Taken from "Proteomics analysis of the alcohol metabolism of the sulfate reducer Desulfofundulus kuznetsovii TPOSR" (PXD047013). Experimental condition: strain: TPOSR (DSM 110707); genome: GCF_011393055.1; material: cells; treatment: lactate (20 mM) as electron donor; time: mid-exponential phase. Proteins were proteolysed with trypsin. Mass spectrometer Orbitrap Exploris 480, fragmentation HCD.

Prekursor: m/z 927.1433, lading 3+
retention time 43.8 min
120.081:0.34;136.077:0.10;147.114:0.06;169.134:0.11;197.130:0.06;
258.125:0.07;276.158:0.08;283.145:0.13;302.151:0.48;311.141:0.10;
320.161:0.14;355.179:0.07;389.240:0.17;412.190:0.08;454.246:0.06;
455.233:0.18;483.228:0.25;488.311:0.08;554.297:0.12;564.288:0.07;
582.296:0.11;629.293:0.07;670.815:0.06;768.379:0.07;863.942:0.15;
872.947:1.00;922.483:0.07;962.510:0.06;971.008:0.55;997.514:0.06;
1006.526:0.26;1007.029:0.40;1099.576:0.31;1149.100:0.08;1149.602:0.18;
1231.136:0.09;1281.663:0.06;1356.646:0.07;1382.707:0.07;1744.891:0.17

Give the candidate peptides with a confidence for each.
ATFYVWAPVPAGHTSESFTELVLEK [0.99]

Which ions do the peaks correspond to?
  147.114 y1
  276.158 y2
  389.240 y3
  488.311 y4
  1281.663 y11
  1382.707 y12
  1744.891 y16
  872.947 y16^2
  922.483 y17^2
  971.008 y18^2
  1006.526 y19^2
  1099.576 y20^2
  1149.100 y21^2
  320.161 b3
  483.228 b4
  582.296 b5
  768.379 b6
  863.942 y16-H2O^2
  997.514 y19-H2O^2
  302.151 b3-H2O
  564.288 b5-H2O
  455.233 a4
  554.297 a5
  169.134 internal-PV-CO
  197.130 internal-PV
  258.125 internal-WA
  283.145 internal-FY-CO
  311.141 internal-FY
  355.179 internal-WAP
  412.190 internal-TFY
  454.246 internal-VWAP
  120.081 immonium F
  136.077 immonium Y
  1007.029 y19^2+i
  1149.602 y21^2+i

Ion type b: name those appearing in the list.
b3, b4, b5 and b6.